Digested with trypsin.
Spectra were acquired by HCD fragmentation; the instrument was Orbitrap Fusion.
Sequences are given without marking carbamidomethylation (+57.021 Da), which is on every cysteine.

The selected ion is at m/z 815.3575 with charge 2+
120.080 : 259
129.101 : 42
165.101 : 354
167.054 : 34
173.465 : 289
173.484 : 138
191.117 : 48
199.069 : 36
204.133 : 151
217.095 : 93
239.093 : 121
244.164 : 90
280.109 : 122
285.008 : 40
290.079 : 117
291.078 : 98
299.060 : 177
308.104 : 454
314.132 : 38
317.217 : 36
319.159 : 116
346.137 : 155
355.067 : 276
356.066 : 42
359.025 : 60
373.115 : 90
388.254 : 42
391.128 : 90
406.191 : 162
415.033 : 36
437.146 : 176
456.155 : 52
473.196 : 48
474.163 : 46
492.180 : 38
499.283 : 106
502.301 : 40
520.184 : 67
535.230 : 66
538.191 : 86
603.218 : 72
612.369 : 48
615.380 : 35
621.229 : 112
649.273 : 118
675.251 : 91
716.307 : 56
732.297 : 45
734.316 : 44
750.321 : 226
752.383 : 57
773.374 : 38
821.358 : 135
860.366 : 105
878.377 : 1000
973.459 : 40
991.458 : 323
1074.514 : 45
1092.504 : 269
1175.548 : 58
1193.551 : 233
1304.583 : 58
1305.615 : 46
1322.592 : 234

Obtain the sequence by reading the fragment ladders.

Precursor m/z 815.3575 at 2+ works out to 1628.700 Da neutral mass.

Start at 19.018 (water plus a proton) and follow the y series from the C-terminus:
y2 204.133: +185.115 = perhaps G + K (order unknown)
y3 319.159: +115.026 = perhaps D
y4 406.191: +87.032 = S
y5 535.230: +129.039 = E
y6 649.273: +114.043 = N
y7 750.321: +101.048 = T
y8 821.358: +71.037 = A
y9 878.377: +57.019 = G
y10 991.458: +113.081 = L/I
y11 1092.504: +101.046 = T
y12 1193.551: +101.047 = T
y13 1322.592: +129.041 = E
From the last y ion to the intact peptide (MH+): 307.12 = perhaps C(+57.02) + F (order unknown)

Start at 1.007 (a proton) and follow the b series from the N-terminus:
b2 308.104: +307.097 = perhaps C(+57.02) + F (order unknown)
b3 437.146: +129.042 = E
b4 538.191: +101.045 = T

So far the sequence reads (307.097 Da)ETTLGATNES(115.026 Da)(185.115 Da), with masses in place of the unread parts. I and L are not distinguished.

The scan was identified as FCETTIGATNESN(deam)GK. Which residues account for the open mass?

- FC(cam): calculated 307.099, observed 307.097
- N(deam): calculated 115.027, observed 115.026
- GK: calculated 185.116, observed 185.115
Peptide mass: 1628.699 Da (calculated).

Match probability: 99%
Marked peaks:
878.38: y9
308.10: b2
991.46: y10
1092.50: y11
120.08: Imm-F
1322.59: y13
1193.55: y12
750.32: y7
437.15: b3
406.19: y4
204.13: y2
821.36: y8
280.11: a2
649.27: y6
290.08: internal CE
319.16: y3
621.23: b5-18
860.37: y9-18
373.12: internal CET-18
391.13: internal CET
538.19: b4
520.18: b4-18
535.23: y5
1304.58: y13-18
1175.55: y12-18
734.32: b6-18
129.10: y1-18
973.46: y10-18